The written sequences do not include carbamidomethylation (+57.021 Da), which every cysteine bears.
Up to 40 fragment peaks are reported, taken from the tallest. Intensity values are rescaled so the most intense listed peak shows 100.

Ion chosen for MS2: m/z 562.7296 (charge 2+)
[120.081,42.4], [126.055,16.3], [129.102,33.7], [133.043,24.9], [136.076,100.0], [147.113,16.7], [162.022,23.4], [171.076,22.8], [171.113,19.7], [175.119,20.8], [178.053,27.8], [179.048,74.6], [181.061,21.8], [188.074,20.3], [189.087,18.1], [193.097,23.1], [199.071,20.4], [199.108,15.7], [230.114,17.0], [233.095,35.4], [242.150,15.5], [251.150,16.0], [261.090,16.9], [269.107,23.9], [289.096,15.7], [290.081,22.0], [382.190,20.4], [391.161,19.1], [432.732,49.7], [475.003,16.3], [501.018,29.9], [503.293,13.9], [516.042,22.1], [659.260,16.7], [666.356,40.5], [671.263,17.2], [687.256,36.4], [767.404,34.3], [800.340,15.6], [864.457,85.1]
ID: ESGYMHIQC
Confidence: 0.60
Next best: none close
Ions assigned:
[120.081,42.4] ?, [126.055,16.3] ?, [129.102,33.7] ?, [133.043,24.9] immonium C(cam), [136.076,100.0] immonium Y, [147.113,16.7] ?, [162.022,23.4] ?, [171.076,22.8] ?, [171.113,19.7] ?, [175.119,20.8] ?, [178.053,27.8] ?, [179.048,74.6] y1, [181.061,21.8] ?, [188.074,20.3] ?, [189.087,18.1] a2, [193.097,23.1] ?, [199.071,20.4] b2-H2O, [199.108,15.7] ?, [230.114,17.0] ?, [233.095,35.4] ?, [242.150,15.5] ?, [251.150,16.0] ?, [261.090,16.9] ?, [269.107,23.9] ?, [289.096,15.7] y2-H2O, [290.081,22.0] y2-NH3, [382.190,20.4] int(MHI), [391.161,19.1] ?, [432.732,49.7] ?, [475.003,16.3] ?, [501.018,29.9] ?, [503.293,13.9] ?, [516.042,22.1] ?, [659.260,16.7] ?, [666.356,40.5] ?, [671.263,17.2] y5-NH3, [687.256,36.4] b6-H2O, [767.404,34.3] ?, [800.340,15.6] b7-H2O, [864.457,85.1] ?

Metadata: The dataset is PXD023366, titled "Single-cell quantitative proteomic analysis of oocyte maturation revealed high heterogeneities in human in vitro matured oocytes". The biological source of the sample is Homo sapiens. Sample details: material: oocyte (single cell); time: metaphase II; treatment: in vitro maturation. Digestion protease: trypsin. Precursors were fragmented using HCD; instrument: Q Exactive HF.